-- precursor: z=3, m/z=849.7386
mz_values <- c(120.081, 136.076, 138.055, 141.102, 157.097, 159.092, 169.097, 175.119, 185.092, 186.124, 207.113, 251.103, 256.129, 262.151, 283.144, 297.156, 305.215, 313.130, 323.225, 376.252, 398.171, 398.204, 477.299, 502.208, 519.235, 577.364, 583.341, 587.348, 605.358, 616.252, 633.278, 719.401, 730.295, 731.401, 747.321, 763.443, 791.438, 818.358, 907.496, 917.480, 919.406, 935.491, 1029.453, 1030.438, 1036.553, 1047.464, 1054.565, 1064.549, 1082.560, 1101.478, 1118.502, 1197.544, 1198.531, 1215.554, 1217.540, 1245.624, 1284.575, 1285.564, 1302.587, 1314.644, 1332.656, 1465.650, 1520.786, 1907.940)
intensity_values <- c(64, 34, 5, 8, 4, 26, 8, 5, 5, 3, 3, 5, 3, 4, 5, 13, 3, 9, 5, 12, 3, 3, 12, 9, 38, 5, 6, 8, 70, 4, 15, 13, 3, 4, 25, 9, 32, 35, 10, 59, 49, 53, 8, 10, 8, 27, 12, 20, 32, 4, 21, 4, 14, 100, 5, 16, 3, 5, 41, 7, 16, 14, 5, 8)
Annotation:
mz,ion
1215.554,y(11)
605.358,b(3)
120.081,immonium F
917.480,b(6)-H2O
935.491,b(6)
919.406,y(8)
1302.587,y(12)
519.235,y(4)
818.358,y(7)
136.076,immonium Y
1082.560,b(7)
791.438,b(4)
1047.464,y(9)
159.092,immonium W
747.321,y(6)
1118.502,y(10)
1064.549,b(7)-H2O
1245.624,b(8)
1332.656,b(9)
633.278,y(5)
1198.531,y(11)-NH3
1465.650,y(13)
297.156,internal PAQ
376.252,b(1)
1054.565,a(7)
477.299,b(2)
1030.438,y(9)-NH3
907.496,a(6)
763.443,a(4)
502.208,y(4)-NH3
587.348,b(3)-H2O
169.097,internal PA
1029.453,y(9)-H2O
141.102,internal PA-CO
1314.644,b(9)-H2O
251.103,internal YS
175.119,y(1)
577.364,a(3)
1285.564,y(12)-NH3
185.092,internal SP
616.252,y(5)-NH3
262.151,y(2)
1101.478,y(10)-NH3
1197.544,y(11)-H2O
157.097,internal SP-CO
1284.575,y(12)-H2O
256.129,internal SPA
398.171,internal SFY
305.215,intact tag
730.295,y(6)-NH3
398.204,internal PAQT
Possible identities:
#1 (tmtpro)-ATQWGSFYSPAQTANNPC(cam)SR, 99%
Modified residues: a TMTpro tag on the N-terminus and carbamidomethylation on C18
Molecular formula: C104[13C]7H164N30[15N]2O35S
Mass error: +0.3 ppm
Share of listed intensity explained: 93%
Precursor neutral mass: 2546.194 Da
Order taken from the database: G5-S6, P17-C18

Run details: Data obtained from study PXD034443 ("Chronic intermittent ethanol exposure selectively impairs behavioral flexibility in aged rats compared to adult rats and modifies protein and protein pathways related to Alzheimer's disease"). Species of origin: Rattus norvegicus. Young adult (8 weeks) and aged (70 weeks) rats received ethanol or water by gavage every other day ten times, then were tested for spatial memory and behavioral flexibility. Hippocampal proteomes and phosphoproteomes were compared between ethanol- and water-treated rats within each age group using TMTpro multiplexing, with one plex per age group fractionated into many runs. The digest was prepared with trypsin. Instrument of acquisition: Q Exactive HF.